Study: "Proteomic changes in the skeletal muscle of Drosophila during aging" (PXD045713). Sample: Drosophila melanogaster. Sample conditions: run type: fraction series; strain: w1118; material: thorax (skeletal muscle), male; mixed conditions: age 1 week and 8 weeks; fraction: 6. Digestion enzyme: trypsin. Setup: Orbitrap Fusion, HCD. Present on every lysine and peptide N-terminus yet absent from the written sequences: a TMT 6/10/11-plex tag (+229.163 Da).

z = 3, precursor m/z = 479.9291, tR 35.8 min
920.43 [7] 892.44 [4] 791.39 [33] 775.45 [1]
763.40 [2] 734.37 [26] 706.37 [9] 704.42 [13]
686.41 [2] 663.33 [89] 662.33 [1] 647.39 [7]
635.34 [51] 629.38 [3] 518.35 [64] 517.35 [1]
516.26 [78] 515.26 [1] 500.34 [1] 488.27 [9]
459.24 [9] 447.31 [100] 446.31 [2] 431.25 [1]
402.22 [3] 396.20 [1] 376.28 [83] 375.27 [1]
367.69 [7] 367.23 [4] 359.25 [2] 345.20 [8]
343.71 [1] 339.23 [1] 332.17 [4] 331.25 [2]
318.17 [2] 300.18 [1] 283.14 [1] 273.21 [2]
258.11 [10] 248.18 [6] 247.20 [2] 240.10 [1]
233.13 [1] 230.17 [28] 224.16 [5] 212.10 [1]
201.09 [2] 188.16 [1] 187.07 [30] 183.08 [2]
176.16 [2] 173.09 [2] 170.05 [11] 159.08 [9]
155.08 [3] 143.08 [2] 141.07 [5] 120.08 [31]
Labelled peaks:
- imm(F), 120.08
- internal AA, 143.08
- internal GE-28, 159.08
- internal EA-28, 173.09
- internal EA-18, 183.08
- internal GE, 187.07
- internal EA, 201.09
- y2^2, 224.16
- cleaved tag, 230.17
- internal AGE-18, 240.10
- internal AGE, 258.11
- y5-18^2, 343.71
- b1, 345.20
- y1-17, 359.25
- y1, 376.28
- b2, 402.22
- a3, 431.25
- y2, 447.31
- b3, 459.24
- a4, 488.27
- y3-18, 500.34
- b4, 516.26
- y3, 518.35
- y4-18, 629.38
- a5, 635.34
- y4, 647.39
- b5, 663.33
- y5-18, 686.41
- y5, 704.42
- a6, 706.37
- b6, 734.37
- a7, 763.40
- y6, 775.45
- b7, 791.39
- a8, 892.44
- b8, 920.43
Assignment: DGGGFAGEAAK, 99%
Modifications: only the fixed ones
Elemental formula: C57[13C]8H102N14[15N]2O20
Calculated mass: 1436.7665 Da
Mass error: -0.7 ppm
Matched intensity: 92%
Bond coverage: 10 of 10
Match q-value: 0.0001
Source protein: GH02075p (Tspo, Q9VPR1)
Position in protein: 75-85
Precursor neutral mass: 1436.765 Da
Order not shown by the fragments: none